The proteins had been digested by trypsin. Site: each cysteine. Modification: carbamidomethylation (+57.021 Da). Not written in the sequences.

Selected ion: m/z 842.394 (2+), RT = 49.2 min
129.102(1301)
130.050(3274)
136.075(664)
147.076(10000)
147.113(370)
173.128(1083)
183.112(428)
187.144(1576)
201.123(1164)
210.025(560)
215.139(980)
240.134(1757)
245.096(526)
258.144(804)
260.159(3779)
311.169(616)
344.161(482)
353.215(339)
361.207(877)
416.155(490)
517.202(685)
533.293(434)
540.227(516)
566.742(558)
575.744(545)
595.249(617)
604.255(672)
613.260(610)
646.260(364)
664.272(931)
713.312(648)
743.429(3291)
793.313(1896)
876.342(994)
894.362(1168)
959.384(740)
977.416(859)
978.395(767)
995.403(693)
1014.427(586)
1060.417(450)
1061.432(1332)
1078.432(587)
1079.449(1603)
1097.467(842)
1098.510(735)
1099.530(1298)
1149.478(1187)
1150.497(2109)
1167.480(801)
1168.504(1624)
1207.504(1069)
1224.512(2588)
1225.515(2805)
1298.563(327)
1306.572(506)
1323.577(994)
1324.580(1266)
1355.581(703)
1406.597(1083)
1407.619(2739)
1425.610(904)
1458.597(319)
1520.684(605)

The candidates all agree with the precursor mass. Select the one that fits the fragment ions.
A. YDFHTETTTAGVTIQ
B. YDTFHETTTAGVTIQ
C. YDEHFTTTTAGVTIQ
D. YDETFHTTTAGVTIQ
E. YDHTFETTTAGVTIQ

Answer: E

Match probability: 99%
Peak annotations:
m/z 130.050: y1-NH3
m/z 136.075: Imm-Y
m/z 147.076: y1
m/z 173.128: internal-VT-CO
m/z 183.112: internal-VT-H2O
m/z 187.144: internal-TI-CO
m/z 201.123: internal-VT
m/z 215.139: internal-TI
m/z 240.134: internal-GVT-H2O
m/z 258.144: internal-GVT
m/z 260.159: y2
m/z 361.207: y3
m/z 416.155: b3
m/z 517.202: b4
m/z 646.260: b5-H2O
m/z 664.272: b5
m/z 793.313: b6
m/z 876.342: b7-H2O
m/z 894.362: b7
m/z 995.403: b8
m/z 1078.432: b9-H2O
m/z 1149.478: b10-H2O
m/z 1167.480: b10
m/z 1224.512: b11
m/z 1225.515: b11 iso1
m/z 1323.577: b12
m/z 1324.580: b12 iso1